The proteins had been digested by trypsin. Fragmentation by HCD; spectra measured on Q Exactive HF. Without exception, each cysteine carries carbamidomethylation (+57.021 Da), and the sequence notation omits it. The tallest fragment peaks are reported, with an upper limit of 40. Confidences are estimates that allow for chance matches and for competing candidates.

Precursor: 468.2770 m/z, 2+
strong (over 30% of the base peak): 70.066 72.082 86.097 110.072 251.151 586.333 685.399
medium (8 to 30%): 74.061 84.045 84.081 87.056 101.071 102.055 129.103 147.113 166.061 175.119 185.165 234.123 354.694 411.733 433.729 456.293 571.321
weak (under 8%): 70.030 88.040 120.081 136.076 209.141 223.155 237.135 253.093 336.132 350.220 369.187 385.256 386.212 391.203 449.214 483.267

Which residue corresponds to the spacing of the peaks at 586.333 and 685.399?
It works out to 99.066, which fits valine (V) (residue mass 99.068).

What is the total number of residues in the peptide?
Its length is 8 residues.

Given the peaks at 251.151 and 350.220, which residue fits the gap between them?
Subtraction gives 99.069, which matches the residue mass of valine (V) (99.068).

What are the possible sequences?
IHVSIPNR
Probability: 98%

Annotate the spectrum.
mz,ion
70.066,imm. P
72.082,imm. V
86.097,imm. L/I
87.056,imm. N
110.072,imm. H
175.119,y1
209.141,int(HV-CO)
223.155,a2
237.135,int(HV)
251.151,b2
350.220,b3
369.187,y3-NH3
386.212,y3
411.733,y7^2
586.333,y5
685.399,y6

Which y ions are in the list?
y1, y3, y5, y6 and y7.

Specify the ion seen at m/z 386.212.
The peak at m/z 386.212 is the ion y3, which here means the last 3 residues (PNR), charge 1+.